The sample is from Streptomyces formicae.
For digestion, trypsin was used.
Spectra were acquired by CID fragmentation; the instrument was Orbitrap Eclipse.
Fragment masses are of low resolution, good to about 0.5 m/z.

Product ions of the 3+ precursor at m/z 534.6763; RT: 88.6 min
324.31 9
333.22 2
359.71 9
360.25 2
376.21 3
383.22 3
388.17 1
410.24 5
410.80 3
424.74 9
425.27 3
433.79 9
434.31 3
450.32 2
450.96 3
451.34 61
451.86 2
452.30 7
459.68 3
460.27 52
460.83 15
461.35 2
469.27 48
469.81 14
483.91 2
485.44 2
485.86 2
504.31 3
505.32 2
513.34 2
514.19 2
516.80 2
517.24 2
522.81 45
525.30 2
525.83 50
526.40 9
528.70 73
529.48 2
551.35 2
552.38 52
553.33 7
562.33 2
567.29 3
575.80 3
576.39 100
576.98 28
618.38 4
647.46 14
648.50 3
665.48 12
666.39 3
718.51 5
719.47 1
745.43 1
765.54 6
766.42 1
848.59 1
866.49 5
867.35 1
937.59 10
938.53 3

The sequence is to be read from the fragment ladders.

Precursor record: m/z 534.6763 | charge 3+ | neutral mass 1601.007 Da.

Beginning at water plus a proton (19.018), read the y ions from the C-terminus:
y1 451.34: +432.32 = K(+304.21)
y2 552.38: +101.04 = T
y3 665.48: +113.10 = L/I
Step from the final y ion to the whole peptide (MH+): 936.53 = an unread stretch

Start at 1.007 (a proton) and follow the b series from the N-terminus:
b? 618.38: +617.37 = an unread stretch
b? 765.54: +147.16 = F
b? 866.49: +100.95 = T
b? 937.59: +71.10 = A
How far from the last b ion to MH+ minus water? 646.41 = an unread stretch

Sequence with mass gaps: <617.37>FTALTK(+304.21). Leu and Ile weigh the same, so both are written L.

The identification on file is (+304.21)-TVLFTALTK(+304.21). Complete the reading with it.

(+304.21)-TVL weighs 617.407, for the gap of 617.37.
Whole peptide: calculated 1601.005 Da, measured 1601.007.

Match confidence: 0.99
Fragment ions: y3^2 at 333.22 | y4-H2O^2 at 359.71 | b4^2 at 383.22 | b5-H2O^2 at 424.74 | b5^2 at 433.79 | y1 at 451.34 | b6-H2O^2 at 460.27 | b6^2 at 469.27 | b7^2 at 525.83 | prec-H2O^3 at 528.70 | y2 at 552.38 | y2 iso1 at 553.33 | b8^2 at 576.39 | b3 at 618.38 | y3-H2O at 647.46 | y3 at 665.48 | y3 iso1 at 666.39 | y4-H2O at 718.51 | y4-H2O iso1 at 719.47 | b4 at 765.54 | b4 iso1 at 766.42 | b5 at 866.49 | b5 iso1 at 867.35 | b6 at 937.59 | b6 iso1 at 938.53